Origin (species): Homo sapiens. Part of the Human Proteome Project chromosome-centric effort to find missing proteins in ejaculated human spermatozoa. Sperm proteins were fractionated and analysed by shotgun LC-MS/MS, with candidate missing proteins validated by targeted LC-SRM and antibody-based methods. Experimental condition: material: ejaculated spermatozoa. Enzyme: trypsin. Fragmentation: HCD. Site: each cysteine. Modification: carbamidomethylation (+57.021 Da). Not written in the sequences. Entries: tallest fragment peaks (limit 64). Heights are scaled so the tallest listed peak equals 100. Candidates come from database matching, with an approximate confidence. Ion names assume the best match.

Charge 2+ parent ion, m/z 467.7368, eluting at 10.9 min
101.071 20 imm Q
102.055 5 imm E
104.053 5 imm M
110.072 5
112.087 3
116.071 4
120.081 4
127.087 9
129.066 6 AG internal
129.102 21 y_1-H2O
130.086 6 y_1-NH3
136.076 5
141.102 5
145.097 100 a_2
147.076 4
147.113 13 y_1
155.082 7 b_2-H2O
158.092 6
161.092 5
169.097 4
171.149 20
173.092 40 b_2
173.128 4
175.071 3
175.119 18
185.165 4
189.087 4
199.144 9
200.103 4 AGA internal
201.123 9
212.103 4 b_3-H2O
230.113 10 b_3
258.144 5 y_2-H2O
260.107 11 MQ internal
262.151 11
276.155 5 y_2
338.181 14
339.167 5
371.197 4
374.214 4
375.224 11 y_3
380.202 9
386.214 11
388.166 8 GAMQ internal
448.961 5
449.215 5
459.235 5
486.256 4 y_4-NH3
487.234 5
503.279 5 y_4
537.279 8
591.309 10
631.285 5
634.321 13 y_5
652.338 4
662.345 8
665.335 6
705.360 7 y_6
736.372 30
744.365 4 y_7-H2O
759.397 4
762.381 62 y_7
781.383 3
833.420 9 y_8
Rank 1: TAGAMQVEK, 99%
Bond coverage: 8 of 8
Protein match: Coiled-coil domain-containing protein 158 (CCDC158, Q5M9N0)
Position in protein: 584-592
Organism: Homo sapiens
Order not shown by the fragments: none